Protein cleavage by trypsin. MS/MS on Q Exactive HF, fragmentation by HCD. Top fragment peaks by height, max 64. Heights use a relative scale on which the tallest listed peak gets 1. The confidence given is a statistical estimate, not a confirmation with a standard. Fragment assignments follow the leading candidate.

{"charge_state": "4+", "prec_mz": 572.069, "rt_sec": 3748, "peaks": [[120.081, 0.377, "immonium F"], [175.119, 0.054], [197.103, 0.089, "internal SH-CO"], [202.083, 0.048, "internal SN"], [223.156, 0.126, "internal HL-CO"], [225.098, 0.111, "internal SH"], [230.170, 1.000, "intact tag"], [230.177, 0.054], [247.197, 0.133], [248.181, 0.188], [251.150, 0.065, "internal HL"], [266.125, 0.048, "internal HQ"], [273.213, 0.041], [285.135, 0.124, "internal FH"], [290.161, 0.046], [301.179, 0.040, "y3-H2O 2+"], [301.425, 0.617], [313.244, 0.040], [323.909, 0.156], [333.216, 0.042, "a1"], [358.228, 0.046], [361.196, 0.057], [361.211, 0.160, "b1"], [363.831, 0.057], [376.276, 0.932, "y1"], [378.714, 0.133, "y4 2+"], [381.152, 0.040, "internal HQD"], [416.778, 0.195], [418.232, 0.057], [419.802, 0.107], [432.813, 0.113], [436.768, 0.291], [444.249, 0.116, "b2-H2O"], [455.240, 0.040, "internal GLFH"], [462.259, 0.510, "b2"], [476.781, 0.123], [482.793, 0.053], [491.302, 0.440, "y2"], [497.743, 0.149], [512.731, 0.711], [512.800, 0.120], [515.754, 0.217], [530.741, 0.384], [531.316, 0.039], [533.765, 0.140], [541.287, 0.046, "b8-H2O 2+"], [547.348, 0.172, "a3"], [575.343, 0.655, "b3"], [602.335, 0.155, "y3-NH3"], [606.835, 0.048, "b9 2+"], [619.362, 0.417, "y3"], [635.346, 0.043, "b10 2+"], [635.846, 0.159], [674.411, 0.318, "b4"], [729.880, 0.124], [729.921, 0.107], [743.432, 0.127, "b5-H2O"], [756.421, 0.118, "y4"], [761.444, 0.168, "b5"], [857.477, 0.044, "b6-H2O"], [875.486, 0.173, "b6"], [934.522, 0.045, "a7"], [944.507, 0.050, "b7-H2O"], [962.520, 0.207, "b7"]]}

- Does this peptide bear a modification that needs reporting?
  Yes, it is modified: a TMT 6/10/11-plex tag on the N-terminus and a TMT 6/10/11-plex tag on K16.

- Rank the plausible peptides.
  [TMT6plex]-MTLVSNSHLGLFHQDK[TMT6plex], 99%

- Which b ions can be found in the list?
  b1, b2, b3, b4, b5, b6, b7, b9 and b10.

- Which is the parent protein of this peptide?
  Pleckstrin homology domain containing, family G (with RhoGef domain) member 1 (Plekhg1, A0A5F8MPP0), residues 107 to 122.

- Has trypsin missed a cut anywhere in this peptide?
  Count: 0.